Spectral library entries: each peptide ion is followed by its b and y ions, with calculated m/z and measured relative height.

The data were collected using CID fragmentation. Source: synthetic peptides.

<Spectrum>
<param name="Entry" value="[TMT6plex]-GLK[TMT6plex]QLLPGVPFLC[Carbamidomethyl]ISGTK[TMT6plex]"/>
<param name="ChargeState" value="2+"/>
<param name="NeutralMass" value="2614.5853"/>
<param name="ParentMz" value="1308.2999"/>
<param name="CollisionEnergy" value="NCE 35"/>
<x>376.276 477.323 534.345 621.377 731.482 734.461 757.534 861.558 885.592 894.492 998.115 998.676 1007.576 1041.631 1070.142 1108.666 1111.760 1120.666 1154.644 1165.208 1208.813 1251.697 1265.835 1350.765 1364.903 1407.787 1461.956 1504.839 1609.024 1617.924 1722.108 1731.008 1859.066 1882.139 1995.223</x>
<h>4 1 4 7 1 4 7 4 14 9 9 32 5 1 3 5 90 5 2 5 11 59 18 4 38 9 2 100 4 16 5 5 3 2 4</h>
<label>"y1+" "y2+" "y3+" "y4+" "b10++" "y5+" "b3+" "b12++" "b4+" "y6+" "b14++" "b5+" "y7+" "b15++" "b16++" "y16++" "b6+" "b17++" "y8+" "y17++" "b7+" "y9+" "b8+" "y10+" "b9+" "y11+" "b10+" "y12+" "b11+" "y13+" "b12+" "y14+" "y15+" "b13+" "b14+"</label>
</Spectrum>

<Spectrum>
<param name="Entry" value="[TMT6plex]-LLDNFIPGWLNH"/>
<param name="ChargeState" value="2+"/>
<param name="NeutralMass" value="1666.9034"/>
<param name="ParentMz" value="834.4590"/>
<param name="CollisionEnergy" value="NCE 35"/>
<x>270.120 343.254 383.204 456.338 569.283 571.365 606.793 626.305 663.336 685.408 723.357 945.561 983.510 1042.613 1097.553 1099.635 1212.580 1285.714 1325.664 1398.798 1512.841</x>
<h>4 4 3 2 8 19 3 3 4 10 68 100 1 2 8 5 3 6 3 11 11</h>
<label>"y2+" "b1+" "y3+" "b2+" "y4+" "b3+" "y10++" "y5+" "y11++" "b4+" "y6+" "b6+" "y8+" "b7+" "y9+" "b8+" "y10+" "b9+" "y11+" "b10+" "b11+"</label>
</Spectrum>

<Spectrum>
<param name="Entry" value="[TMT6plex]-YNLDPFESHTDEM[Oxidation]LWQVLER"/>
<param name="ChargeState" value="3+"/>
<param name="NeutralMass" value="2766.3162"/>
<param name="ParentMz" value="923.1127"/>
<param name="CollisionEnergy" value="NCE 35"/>
<x>304.162 393.234 417.246 507.276 516.314 620.361 644.373 666.825 667.824 717.349 718.348 735.387 774.862 786.877 830.452 832.440 839.383 912.901 943.536 969.443 979.509 1016.975 1062.483 1074.489 1090.571 1108.551 1126.512 1176.046 1188.052 1195.583 1219.614 1232.588 1297.109 1332.642 1334.641 1435.689 1659.780</x>
<h>2 2 6 3 5 4 10 3 1 12 4 100 13 4 26 4 11 1 9 11 6 60 5 1 6 16 9 3 2 9 7 3 5 1 8 8 1</h>
<label>"y2+" "b1+" "y3+" "b2+" "y4+" "b3+" "y5+" "b9++" "y10++" "b10++" "y11++" "b4+" "b11++" "y12++" "y6+" "b5+" "b12++" "b13++" "y7+" "b14++" "b6+" "y16++" "b15++" "y17++" "y8+" "b7+" "b16++" "b17++" "y19++" "b8+" "y9+" "b18++" "b19++" "b9+" "y10+" "y11+" "y13+"</label>
</Spectrum>

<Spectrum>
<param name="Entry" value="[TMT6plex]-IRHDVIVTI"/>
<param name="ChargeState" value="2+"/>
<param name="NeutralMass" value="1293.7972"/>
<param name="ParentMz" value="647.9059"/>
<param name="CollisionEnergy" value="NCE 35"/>
<x>376.224 425.758 482.301 531.835 582.359 751.441 963.594 1062.662</x>
<h>32 16 63 100 53 5 11 11</h>
<label>"b4++" "b5++" "b6++" "b7++" "b8++" "b4+" "b6+" "b7+"</label>
</Spectrum>

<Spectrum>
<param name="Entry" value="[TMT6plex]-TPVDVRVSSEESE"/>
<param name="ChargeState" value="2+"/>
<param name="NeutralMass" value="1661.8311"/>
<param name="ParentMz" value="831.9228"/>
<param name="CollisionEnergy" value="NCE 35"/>
<x>331.218 449.271 498.806 527.339 642.366 650.359 714.880 741.434 758.396 766.310 897.536 922.411 1021.480 1136.507 1332.628</x>
<h>10 1 1 2 75 7 8 2 5 1 1 2 100 2 20</h>
<label>"b1+" "b6++" "b7++" "b3+" "b4+" "b10++" "b11++" "b5+" "b12++" "y7+" "b6+" "y8+" "y9+" "y10+" "y12+"</label>
</Spectrum>

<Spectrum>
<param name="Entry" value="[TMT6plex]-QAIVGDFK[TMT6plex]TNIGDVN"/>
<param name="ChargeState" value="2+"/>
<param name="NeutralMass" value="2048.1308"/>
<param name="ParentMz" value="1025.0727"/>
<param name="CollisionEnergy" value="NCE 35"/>
<x>358.229 429.266 542.350 641.418 659.400 698.440 709.924 766.945 810.943 813.467 823.488 846.462 851.998 909.512 959.046 960.535 1236.679 1317.793 1351.706 1408.727 1507.795 1702.989</x>
<h>5 6 5 9 8 2 6 16 5 31 23 8 14 100 44 33 14 5 2 6 3 2</h>
<label>"b1+" "b2+" "b3+" "b4+" "b8++" "b5+" "b9++" "b10++" "y13++" "b6+" "b11++" "y14++" "b12++" "b13++" "b14++" "b7+" "y9+" "b8+" "y10+" "y11+" "y12+" "b12+"</label>
</Spectrum>

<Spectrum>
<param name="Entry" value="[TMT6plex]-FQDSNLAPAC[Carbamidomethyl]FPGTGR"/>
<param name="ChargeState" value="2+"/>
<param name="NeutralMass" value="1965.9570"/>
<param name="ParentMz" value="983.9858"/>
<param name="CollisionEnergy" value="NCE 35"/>
<x>377.239 390.210 487.262 505.297 620.324 634.331 707.356 794.361 795.870 821.399 865.398 934.483 962.451 1005.520 1033.488 1102.573 1146.572 1173.610 1260.615 1333.641 1347.647 1462.674 1480.709 1590.733 1792.853</x>
<h>12 1 18 14 91 9 8 10 2 55 6 58 100 73 41 2 15 7 9 9 94 13 12 8 5</h>
<label>"b1+" "y4+" "y5+" "b2+" "b3+" "y6+" "b4+" "y7+" "y15++" "b5+" "y8+" "b6+" "y9+" "b7+" "y10+" "b8+" "y11+" "b9+" "y12+" "b10+" "y13+" "y14+" "b11+" "y15+" "b15+"</label>
</Spectrum>

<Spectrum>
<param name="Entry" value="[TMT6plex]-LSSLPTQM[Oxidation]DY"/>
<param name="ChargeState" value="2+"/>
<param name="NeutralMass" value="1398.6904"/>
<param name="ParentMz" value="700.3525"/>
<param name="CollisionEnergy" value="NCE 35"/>
<x>297.108 343.254 430.286 444.144 517.318 572.202 630.402 673.250 770.303 828.503 883.387 956.561 970.419 1057.451 1103.597</x>
<h>1 2 2 8 4 7 100 2 86 7 2 13 1 2 3</h>
<label>"y2+" "b1+" "b2+" "y3+" "b3+" "y4+" "b4+" "y5+" "y6+" "b6+" "y7+" "b7+" "y8+" "y9+" "b8+"</label>
</Spectrum>

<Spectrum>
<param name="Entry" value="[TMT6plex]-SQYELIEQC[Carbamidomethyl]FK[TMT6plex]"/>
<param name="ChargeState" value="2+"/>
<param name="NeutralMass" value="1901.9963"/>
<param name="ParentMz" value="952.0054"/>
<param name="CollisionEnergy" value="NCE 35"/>
<x>317.202 376.276 445.261 523.344 608.324 683.375 737.367 793.908 811.433 850.451 940.476 963.535 1053.560 1092.578 1166.644 1220.636 1295.687 1380.667 1458.750 1527.735 1586.809</x>
<h>7 24 24 24 23 42 97 12 57 100 51 42 53 66 55 28 27 10 20 12 8</h>
<label>"b1+" "y1+" "b2+" "y2+" "b3+" "y3+" "b4+" "y10++" "y4+" "b5+" "y5+" "b6+" "y6+" "b7+" "y7+" "b8+" "y8+" "b9+" "y9+" "b10+" "y10+"</label>
</Spectrum>

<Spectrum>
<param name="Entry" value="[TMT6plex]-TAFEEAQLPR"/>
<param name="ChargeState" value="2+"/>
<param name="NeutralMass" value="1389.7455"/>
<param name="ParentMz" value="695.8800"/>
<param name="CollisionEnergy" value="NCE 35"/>
<x>272.172 331.218 385.256 402.255 495.256 513.314 549.323 584.352 678.366 713.394 807.409 842.437 878.446 989.505 1006.504 1060.542 1119.588 1216.641</x>
<h>13 20 10 27 2 7 25 100 75 58 99 30 22 51 68 70 64 6</h>
<label>"y2+" "b1+" "y3+" "b2+" "y8++" "y4+" "b3+" "y5+" "b4+" "y6+" "b5+" "y7+" "b6+" "y8+" "b7+" "y9+" "b8+" "b9+"</label>
</Spectrum>

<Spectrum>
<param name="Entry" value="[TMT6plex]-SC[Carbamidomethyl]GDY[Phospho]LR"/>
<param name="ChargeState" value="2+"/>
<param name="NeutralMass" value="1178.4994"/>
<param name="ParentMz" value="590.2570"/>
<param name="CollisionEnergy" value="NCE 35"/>
<x>175.119 288.203 317.202 432.160 477.233 531.233 534.254 646.260 649.281 703.281 863.312 892.311 1005.395</x>
<h>9 4 9 1 12 80 6 3 100 16 5 21 32</h>
<label>"y1+" "y2+" "b1+" "y6++" "b2+" "y3+" "b3+" "y4+" "b4+" "y5+" "y6+" "b5+" "b6+"</label>
</Spectrum>

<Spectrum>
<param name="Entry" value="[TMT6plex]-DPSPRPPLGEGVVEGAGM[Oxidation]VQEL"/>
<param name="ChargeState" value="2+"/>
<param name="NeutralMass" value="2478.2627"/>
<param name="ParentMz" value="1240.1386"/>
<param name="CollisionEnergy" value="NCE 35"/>
<x>345.197 442.250 488.271 529.282 626.335 635.307 666.859 692.328 716.393 763.365 765.927 782.436 820.387 830.449 858.960 879.489 894.478 922.989 927.475 949.430 976.001 976.541 996.507 1019.517 1046.041 1048.498 1068.044 1089.625 1110.070 1146.647 1147.566 1174.591 1204.588 1275.689 1332.711 1333.630 1390.652 1431.779 1503.736 1530.848 1600.789 1659.890 1697.841 1716.912 1787.949 1844.970 1853.943 1950.995 1992.006</x>
<h>20 4 1 6 11 2 4 4 8 2 12 12 14 28 11 6 21 25 9 13 10 7 42 6 23 3 51 11 56 11 7 100 15 31 6 4 3 17 3 21 2 36 13 7 11 5 1 10 2</h>
<label>"b1+" "b2+" "y4+" "b3+" "b4+" "y5+" "b11++" "y6+" "b12++" "y7+" "b13++" "b5+" "y8+" "b14++" "b15++" "b6+" "b16++" "b17++" "y18++" "y9+" "y19++" "b7+" "b18++" "y20++" "b19++" "y10+" "y21++" "b8+" "b20++" "b9+" "y11+" "b21++" "y12+" "b10+" "b11+" "y13+" "y14+" "b12+" "y15+" "b13+" "y16+" "b14+" "y17+" "b15+" "b16+" "b17+" "y18+" "y19+" "b18+"</label>
</Spectrum>

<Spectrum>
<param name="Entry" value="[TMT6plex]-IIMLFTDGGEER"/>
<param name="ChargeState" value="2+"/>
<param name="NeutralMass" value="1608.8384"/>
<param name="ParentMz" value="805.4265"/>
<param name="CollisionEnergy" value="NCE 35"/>
<x>304.162 343.254 433.204 455.699 456.338 490.226 547.247 587.379 662.274 700.463 763.322 847.531 910.390 948.579 1023.474 1063.606 1120.627 1154.515 1177.649 1267.599 1306.691 1435.734</x>
<h>19 28 8 3 20 2 100 27 6 30 13 21 22 9 20 94 5 29 6 50 21 10</h>
<label>"y2+" "b1+" "y3+" "y8++" "b2+" "y4+" "y5+" "b3+" "y6+" "b4+" "y7+" "b5+" "y8+" "b6+" "y9+" "b7+" "b8+" "y10+" "b9+" "y11+" "b10+" "b11+"</label>
</Spectrum>

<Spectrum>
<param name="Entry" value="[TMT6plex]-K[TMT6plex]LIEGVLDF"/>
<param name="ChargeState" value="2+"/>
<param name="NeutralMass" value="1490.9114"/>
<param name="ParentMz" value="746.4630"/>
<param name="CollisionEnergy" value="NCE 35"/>
<x>471.823 500.334 550.287 587.428 606.410 663.924 700.512 813.596 942.639 999.660 1098.729</x>
<h>14 19 21 2 15 100 2 3 3 2 3</h>
<label>"b4++" "b5++" "y5+" "b1+" "b7++" "b8++" "b2+" "b3+" "b4+" "b5+" "b6+"</label>
</Spectrum>